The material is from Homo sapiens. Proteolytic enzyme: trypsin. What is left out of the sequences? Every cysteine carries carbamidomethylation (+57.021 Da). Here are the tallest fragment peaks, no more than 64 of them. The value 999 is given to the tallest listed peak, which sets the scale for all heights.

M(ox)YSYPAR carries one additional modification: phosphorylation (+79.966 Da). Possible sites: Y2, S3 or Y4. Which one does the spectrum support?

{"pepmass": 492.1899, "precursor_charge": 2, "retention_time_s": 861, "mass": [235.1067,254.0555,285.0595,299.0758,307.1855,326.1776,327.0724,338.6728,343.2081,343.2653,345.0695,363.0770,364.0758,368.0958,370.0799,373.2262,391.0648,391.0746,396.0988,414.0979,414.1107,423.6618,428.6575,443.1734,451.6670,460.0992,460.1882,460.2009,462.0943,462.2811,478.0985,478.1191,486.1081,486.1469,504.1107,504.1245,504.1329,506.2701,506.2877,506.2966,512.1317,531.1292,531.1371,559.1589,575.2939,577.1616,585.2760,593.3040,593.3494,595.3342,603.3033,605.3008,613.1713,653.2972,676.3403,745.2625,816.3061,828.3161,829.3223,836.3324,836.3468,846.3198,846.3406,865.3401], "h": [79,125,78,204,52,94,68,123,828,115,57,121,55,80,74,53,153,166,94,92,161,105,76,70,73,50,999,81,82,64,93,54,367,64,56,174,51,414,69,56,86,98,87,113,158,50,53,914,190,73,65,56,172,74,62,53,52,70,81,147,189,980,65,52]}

The site turns out to be Y2: M(ox)Y(ph)SYPAR. With the modification on Y2 there is a fit to b2 at 391.0746 and y5 at 593.3040; with it on S3 there is not. There is a fit between b2 at 391.0746, y4 at 506.2701 and y5 at 593.3040 and Y2, and none between b2 at 391.0746, y4 at 506.2701 and y5 at 593.3040 and Y4.

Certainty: 0.99
Peak assignments: 343.2081 -> y3, 506.2701 -> y4, 593.3040 -> y5, 836.3324 -> y6, 391.0746 -> b2, 478.0985 -> b3, 326.1776 -> y3-NH3, 575.2939 -> y5-H2O, 327.0724 -> b2-CH4SO, 460.0992 -> b3-H2O, 745.2625 -> b6-CH4SO, 363.0770 -> a2, 460.1882 -> parent-CH4SO(2+)